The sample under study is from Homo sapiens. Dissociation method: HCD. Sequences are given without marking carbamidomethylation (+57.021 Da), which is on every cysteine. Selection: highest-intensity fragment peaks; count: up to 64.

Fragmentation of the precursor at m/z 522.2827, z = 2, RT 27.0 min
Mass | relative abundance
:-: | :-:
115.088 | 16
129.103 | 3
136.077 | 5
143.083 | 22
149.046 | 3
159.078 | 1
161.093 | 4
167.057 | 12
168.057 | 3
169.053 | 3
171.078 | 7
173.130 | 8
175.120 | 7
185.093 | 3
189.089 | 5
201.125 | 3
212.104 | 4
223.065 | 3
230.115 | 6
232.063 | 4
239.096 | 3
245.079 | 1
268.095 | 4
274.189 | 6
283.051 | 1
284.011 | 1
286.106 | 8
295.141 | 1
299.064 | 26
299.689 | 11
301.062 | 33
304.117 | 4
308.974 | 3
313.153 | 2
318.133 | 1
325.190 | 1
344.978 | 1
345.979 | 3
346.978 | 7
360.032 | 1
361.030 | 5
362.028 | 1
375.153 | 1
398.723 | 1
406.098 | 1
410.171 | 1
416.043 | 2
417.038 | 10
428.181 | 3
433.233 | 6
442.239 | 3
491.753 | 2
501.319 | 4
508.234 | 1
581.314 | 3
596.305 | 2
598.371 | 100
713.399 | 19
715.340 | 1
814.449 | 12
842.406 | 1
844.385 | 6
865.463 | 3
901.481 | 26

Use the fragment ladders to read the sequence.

For precursor m/z 522.2827 and charge 2+: neutral mass 1042.551 Da.

From the C-terminus, the y series, with water plus one proton (19.018) as its origin:
y1 175.120: +156.102 = R
y2 274.189: +99.069 = V
y4 501.319: +227.130 = a gap that could be A + R, or L/I + N, or Q + V
y5 598.371: +97.052 = P
y6 713.399: +115.028 = D
y7 814.449: +101.050 = T
y8 901.481: +87.032 = S
Spacing between the final y ion and MH+: 142.08 = perhaps A + A

Reading the b ions from the N-terminus, with a proton (1.007) as the start:
b2 143.083: +142.076 = perhaps A + A
b3 230.115: +87.032 = S

So far the sequence reads <142.076>STDP<227.130>VR, with masses in place of the unread parts.

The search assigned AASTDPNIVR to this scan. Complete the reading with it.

Gap 142.076 -> AA (142.074)
Gap 227.130 -> NI (227.127)
Its calculated mass is 1042.541 Da, and the precursor gives 1042.551.

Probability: 0.99
Fragment annotation:
y1: 175.120
y2: 274.189
y4: 501.319
y5: 598.371
y5²⁺: 299.689
y6: 713.399
y7: 814.449
y8: 901.481
b2: 143.083
b3: 230.115
y7-H2O²⁺: 398.723
y8-H2O²⁺: 442.239
b3-H2O: 212.104
b4-H2O: 313.153
b5-H2O: 428.181
a2: 115.088
AS internal: 159.078
ST-CO internal: 161.093
ST-H2O internal: 171.078
ST internal: 189.089
STD-H2O internal: 286.106
STD internal: 304.117
PNI internal: 325.190
ASTD internal: 375.153